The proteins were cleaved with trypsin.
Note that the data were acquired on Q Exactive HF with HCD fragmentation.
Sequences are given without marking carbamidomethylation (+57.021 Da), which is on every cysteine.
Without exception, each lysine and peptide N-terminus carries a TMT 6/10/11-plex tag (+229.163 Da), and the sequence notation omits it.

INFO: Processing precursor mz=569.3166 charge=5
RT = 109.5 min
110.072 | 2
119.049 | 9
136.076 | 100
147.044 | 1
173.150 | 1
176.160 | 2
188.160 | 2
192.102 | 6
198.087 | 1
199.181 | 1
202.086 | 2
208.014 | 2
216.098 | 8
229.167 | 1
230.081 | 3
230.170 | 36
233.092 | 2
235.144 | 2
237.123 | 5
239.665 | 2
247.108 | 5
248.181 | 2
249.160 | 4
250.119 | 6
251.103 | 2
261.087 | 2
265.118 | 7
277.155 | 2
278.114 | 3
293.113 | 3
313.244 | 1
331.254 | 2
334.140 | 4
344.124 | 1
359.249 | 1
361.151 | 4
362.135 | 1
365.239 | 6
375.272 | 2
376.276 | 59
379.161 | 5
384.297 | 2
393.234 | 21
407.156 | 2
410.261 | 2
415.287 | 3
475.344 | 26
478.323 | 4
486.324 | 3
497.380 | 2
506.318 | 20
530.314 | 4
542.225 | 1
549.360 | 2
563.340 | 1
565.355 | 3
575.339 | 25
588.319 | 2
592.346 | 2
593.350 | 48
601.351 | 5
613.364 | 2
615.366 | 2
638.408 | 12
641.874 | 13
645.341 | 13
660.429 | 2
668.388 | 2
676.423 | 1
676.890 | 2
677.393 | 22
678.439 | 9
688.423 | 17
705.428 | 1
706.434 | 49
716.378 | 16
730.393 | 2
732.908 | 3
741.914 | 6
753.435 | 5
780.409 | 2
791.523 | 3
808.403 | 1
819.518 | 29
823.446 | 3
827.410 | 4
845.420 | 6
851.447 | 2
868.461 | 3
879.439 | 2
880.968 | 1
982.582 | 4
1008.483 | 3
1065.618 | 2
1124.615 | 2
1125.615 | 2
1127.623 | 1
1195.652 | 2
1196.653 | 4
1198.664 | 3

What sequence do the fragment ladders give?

The neutral mass calculated from the precursor m/z 569.3166 and charge 5+ is 2841.547 Da.

y series, reading in from the C-terminus, initial value water plus a proton (19.018):
y1 376.276: +357.258 = K(+229.16)
y2 475.344: +99.068 = V
y3 638.408: +163.064 = Y
y4 753.435: +115.027 = D
y5 868.461: +115.026 = D
From the final y ion to the full peptide (MH+): 1974.09 = a stretch that the mass alone does not identify

The b series is read from the N-terminus and starts from a proton (1.007):
b1 393.234: +392.227 = Y with the terminal +229.16
b2 506.318: +113.084 = L/I
b3 593.350: +87.032 = S
b4 706.434: +113.084 = L/I
b5 819.518: +113.084 = L/I
b6 982.582: +163.064 = Y

Joining the ladders at b 982.582 and y 868.461: 992.52 = a stretch that the mass alone does not identify

These steps get as far as YLSLLY[992.52]DDYVK, leaving the gaps open. I and L are not distinguished.

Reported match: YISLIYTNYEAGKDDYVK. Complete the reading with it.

992.52: TNYEAGK(+229.16), 992.513 by calculation
Peptide mass: 2841.541 Da (calculated).

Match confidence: confident
Peak labels:
mz,ion
136.076,Y immonium
198.087,TN-H2O internal
216.098,TN internal
230.170,whole tag
237.123,YT-CO internal
247.108,YT-H2O internal
249.160,IY-CO internal
250.119,NY-CO internal
265.118,YT internal
277.155,IY internal
278.114,NY internal
293.113,YE internal
359.249,y1-NH3
361.151,YTN-H2O internal
365.239,a1
376.276,y1
379.161,YTN internal
393.234,b1
407.156,NYE internal
415.287,GK internal
475.344,y2
478.323,a2
486.324,AGK internal
506.318,b2
530.314,GKD internal
542.225,YTNY internal
565.355,a3
575.339,b3-H2O
588.319,KDD internal
593.350,b3
601.351,AGKD internal
613.364,y6++
615.366,EAGK internal
638.408,y3
641.874,y7++
645.341,GKDD internal
668.388,y8-H2O++
677.393,y8++
678.439,a4
688.423,b4-H2O
706.434,b4
732.908,y9-H2O++
741.914,y9++
753.435,y4
791.523,a5
819.518,b5
823.446,y10++
868.461,y5
982.582,b6
1065.618,b7-H2O
1125.615,y15++